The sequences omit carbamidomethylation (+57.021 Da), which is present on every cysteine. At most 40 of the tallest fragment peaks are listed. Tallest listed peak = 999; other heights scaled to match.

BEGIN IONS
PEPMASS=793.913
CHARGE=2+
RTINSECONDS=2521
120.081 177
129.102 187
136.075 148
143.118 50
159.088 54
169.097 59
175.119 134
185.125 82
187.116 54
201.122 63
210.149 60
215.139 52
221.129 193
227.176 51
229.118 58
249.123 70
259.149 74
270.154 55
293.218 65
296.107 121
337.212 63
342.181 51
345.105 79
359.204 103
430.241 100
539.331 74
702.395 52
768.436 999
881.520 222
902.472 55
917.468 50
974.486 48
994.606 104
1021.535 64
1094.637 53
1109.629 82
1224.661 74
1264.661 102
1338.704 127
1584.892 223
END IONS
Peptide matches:
#1 TFNDDLLPQLAPSR: 99%
Chemical formula: C70H111N19O23 | Calculated monoisotopic mass: 1585.8100 Da | Cleavages seen: 9 of 13 | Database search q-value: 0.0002 | From protein: Uncharacterized protein (LOC112275924, A0A2K1II68) | Neutral mass: 1585.811 Da | Order not shown by the fragments: T1-F2, P8-L10, P12-S13
Fragment assignments:
768.436	y7
881.520	y8
221.129	a2
120.081	imm(F)
175.119	y1
1338.704	y12
994.606	y9
359.204	y3
430.241	y4
1109.629	y10
345.105	internal-NDD
1224.661	y11
249.123	b2
201.122	internal-DL-CO
169.097	internal-AP
229.118	internal-DL
227.176	internal-LL
342.181	y3-NH3

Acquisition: Recorded for this sample: organism: Physcomitrella patens. Digestion protease: trypsin. Spectrometer: Q Exactive.